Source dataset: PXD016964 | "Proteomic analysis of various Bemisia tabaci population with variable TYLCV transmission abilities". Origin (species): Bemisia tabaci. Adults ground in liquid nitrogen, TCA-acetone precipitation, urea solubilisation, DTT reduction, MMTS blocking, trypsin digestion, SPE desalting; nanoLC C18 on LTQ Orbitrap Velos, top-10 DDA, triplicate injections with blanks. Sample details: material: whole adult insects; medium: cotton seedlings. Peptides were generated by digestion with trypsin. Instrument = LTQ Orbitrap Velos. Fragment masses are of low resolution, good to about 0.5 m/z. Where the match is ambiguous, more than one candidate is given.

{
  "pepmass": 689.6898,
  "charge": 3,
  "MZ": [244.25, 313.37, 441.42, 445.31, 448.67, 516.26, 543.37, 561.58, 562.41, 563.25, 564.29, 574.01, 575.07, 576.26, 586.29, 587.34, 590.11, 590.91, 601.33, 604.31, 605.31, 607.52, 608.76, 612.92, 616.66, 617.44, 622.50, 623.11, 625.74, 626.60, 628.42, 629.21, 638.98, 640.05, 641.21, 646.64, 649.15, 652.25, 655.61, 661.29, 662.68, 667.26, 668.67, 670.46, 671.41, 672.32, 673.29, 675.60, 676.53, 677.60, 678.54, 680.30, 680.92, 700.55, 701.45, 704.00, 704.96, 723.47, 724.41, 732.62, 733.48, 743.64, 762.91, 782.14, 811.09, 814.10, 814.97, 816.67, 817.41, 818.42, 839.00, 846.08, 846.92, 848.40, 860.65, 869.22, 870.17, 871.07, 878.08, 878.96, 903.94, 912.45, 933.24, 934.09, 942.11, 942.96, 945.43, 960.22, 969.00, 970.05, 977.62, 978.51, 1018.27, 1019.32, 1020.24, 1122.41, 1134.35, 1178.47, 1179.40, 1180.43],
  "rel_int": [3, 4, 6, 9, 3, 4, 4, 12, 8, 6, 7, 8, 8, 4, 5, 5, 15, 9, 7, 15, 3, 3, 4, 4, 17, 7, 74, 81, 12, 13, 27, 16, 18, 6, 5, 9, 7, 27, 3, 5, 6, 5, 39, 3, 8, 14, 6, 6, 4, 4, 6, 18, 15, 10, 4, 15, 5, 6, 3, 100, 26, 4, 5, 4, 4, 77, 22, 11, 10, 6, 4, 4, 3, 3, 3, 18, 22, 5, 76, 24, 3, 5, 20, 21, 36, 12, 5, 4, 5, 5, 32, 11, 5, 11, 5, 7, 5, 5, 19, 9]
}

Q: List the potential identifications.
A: IAQQYGGVKPEEM[Oxidation]TKFPK
Chance of being right: 99%

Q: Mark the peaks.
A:
  244.25 y2+ +PK
  1122.41 y9+
  561.58 y9++
  625.74 y10++ +K
  675.60 y11++ +V
  704.00 y12++ +G
  732.62 y13++ +G
  814.10 y14++ +Y
  878.08 y15++ +Q
  942.11 y16++ +Q
  628.42 y16+++
  977.62 y17++ +A
  652.25 y17+++
  604.31 b5+
  661.29 b6+ +G
  817.41 b8+ +GV
  945.43 b9+ +K
  839.00 b15++
  605.31 b5+ isotope
  818.42 b8+ isotope